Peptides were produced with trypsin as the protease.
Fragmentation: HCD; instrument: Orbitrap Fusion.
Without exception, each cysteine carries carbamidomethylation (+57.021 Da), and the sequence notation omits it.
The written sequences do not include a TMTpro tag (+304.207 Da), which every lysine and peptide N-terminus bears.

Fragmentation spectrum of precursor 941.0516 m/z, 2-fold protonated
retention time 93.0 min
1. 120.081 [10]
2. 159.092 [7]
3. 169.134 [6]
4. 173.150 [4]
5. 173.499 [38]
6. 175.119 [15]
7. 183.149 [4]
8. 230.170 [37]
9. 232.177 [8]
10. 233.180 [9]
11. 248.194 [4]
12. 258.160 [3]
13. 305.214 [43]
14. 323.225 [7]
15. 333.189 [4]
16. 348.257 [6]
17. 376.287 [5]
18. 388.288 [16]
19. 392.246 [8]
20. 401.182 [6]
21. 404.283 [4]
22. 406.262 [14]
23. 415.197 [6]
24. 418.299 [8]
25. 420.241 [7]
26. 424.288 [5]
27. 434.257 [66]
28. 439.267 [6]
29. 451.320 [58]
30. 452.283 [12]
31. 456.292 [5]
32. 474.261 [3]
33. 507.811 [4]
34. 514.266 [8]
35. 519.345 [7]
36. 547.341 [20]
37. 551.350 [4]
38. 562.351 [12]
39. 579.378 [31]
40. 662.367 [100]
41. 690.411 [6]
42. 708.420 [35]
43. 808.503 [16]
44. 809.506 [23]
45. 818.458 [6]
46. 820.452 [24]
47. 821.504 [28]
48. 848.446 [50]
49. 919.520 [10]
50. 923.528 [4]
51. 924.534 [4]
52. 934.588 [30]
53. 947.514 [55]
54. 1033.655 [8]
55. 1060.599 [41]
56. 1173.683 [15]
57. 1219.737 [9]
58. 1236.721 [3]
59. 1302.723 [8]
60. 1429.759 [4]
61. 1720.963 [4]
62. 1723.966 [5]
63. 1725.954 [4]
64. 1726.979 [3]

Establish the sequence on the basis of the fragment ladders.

With a charge of 2+, the precursor at m/z 941.0516 amounts to 1880.089 Da as a neutral molecule.

Starting from water plus a proton (19.018), the y series reads from the C-terminus:
y1 451.320: +432.302 = K(+304.21)
y2 579.378: +128.058 = Q
y3 708.420: +129.042 = E
y4 821.504: +113.084 = L/I
y5 934.588: +113.084 = L/I
y6 1033.655: +99.067 = V
y7 1219.737: +186.082 = W
Remainder from the last y ion to MH+: 661.36 = a gap (residues unknown)

b series, N-terminal residue first, counted from a proton (1.007):
b1 434.257: +433.250 = E with the terminal +304.21
b2 547.341: +113.084 = L/I
b3 662.367: +115.026 = D
b4 848.446: +186.079 = W
b5 947.514: +99.068 = V
b6 1060.599: +113.085 = L/I
b7 1173.683: +113.084 = L/I
b8 1302.723: +129.040 = E
Whole peptide (MH+, less water) minus the last b ion: 560.36 = a gap (could be K(+304.21) + Q, in either order)

The spectrum matches EIDWVLLEQK, whose calculated mass is 1880.090 Da. The steps do not tell L from I, so the letters chosen there are not shown by the ladders.

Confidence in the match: 99%
Peak annotations:
159.092  immonium W
305.214  intact tag
401.182  int DWV
406.262  a(1)+
415.197  int IDW
434.257  b(1)+
451.320  y(1)+
514.266  int IDWV
519.345  a(2)+
547.341  b(2)+
562.351  y(2)-NH3+
579.378  y(2)+
662.367  b(3)+
690.411  y(3)-H2O+
708.420  y(3)+
820.452  a(4)+
821.504  y(4)+
848.446  b(4)+
919.520  a(5)+
934.588  y(5)+
947.514  b(5)+
1033.655  y(6)+
1060.599  b(6)+
1173.683  b(7)+
1219.737  y(7)+
1302.723  b(8)+